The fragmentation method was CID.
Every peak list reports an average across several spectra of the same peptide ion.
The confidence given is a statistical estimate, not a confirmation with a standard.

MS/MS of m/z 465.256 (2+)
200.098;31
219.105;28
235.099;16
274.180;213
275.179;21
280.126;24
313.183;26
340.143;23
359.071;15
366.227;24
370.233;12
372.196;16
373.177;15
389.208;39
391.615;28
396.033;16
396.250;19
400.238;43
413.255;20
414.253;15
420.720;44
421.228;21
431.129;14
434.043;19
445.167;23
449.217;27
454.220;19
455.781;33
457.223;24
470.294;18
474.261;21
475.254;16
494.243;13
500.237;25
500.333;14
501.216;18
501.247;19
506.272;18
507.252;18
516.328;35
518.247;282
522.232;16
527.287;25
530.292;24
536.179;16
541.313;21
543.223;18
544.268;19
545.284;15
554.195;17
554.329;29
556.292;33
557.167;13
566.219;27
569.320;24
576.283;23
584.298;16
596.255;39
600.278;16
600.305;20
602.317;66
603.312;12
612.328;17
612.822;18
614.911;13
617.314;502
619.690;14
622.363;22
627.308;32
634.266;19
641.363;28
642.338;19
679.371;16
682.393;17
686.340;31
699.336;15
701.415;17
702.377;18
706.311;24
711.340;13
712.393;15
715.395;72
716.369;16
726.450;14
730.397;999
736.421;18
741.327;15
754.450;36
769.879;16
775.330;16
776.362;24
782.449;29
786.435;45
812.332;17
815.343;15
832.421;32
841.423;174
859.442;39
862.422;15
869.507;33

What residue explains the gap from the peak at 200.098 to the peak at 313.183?
Gap: 113.085 | Match: leucine or isoleucine (L/I) | Residue mass: 113.084

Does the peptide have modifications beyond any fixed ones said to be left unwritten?
None.

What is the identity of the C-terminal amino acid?
That is arginine (R).

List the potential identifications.
AQLVEDVR
ID confidence: 0.98

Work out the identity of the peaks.
200.098 b(2), 274.180 y(2), 275.179 y(2) iso1, 313.183 b(3), 389.208 y(3), 420.720 y(7)-H2O²⁺, 421.228 y(7)-H2O²⁺ iso1, 457.223 int. LVED, 500.237 y(4)-H2O, 501.216 y(4)-NH3, 518.247 y(4), 600.278 y(5)-NH3, 617.314 y(5), 712.393 y(6)-H2O, 730.397 y(6), 841.423 y(7)-NH3

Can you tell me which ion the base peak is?
The peak at m/z 730.397 belongs to y(6), i.e. the last 6 residues (LVEDVR), charge 1+.